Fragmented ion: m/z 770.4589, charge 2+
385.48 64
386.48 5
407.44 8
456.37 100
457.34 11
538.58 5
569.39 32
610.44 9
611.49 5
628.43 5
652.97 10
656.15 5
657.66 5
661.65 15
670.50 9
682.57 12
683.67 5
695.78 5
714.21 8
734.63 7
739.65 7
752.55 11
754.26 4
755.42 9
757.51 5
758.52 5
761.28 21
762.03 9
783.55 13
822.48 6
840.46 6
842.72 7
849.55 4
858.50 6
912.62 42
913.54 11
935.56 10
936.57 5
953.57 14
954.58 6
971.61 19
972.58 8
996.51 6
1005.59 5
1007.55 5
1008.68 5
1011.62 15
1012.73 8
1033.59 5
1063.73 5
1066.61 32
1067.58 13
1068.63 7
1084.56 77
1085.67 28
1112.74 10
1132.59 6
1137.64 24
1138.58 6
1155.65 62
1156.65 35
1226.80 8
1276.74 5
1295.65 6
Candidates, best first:
- TVINTVETLIAPLR (prob. 99%)
Modified residues: none
Molecular formula: C69H122N18O21
Precursor error: +0.0 ppm
Backbone bonds with an ion: 10 of 13
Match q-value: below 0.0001
Observed mass: 1538.903 Da
Order taken from the database: T1-V2, P12-R14
Labelled peaks: 385.48 is y3; 386.48 is y3 iso1; 456.37 is y4; 457.34 is y4 iso1; 569.39 is y5; 610.44 is b6-H2O; 628.43 is b6; 661.65 is y12-H2O++; 670.50 is y12++; 682.57 is y6; 683.67 is y6 iso1; 757.51 is b7; 761.28 is parent-H2O++; 783.55 is y7; 840.46 is b8-H2O; 858.50 is b8; 912.62 is y8; 913.54 is y8 iso1; 953.57 is b9-H2O; 971.61 is b9; 972.58 is b9 iso1; 1011.62 is y9; 1012.73 is y9 iso1; 1066.61 is b10-H2O; 1067.58 is b10-H2O iso1; 1084.56 is b10; 1085.67 is b10 iso1; 1112.74 is y10; 1137.64 is b11-H2O; 1138.58 is b11-H2O iso1; 1155.65 is b11; 1156.65 is b11 iso1; 1226.80 is y11

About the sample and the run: Species in the dataset: Bathymodiolus thermophilus and Bathymodiolus azoricus. Sample details: material: gill tissue. The peptides result from digestion with trypsin. MS2 resolution: low (0.5 m/z tolerance).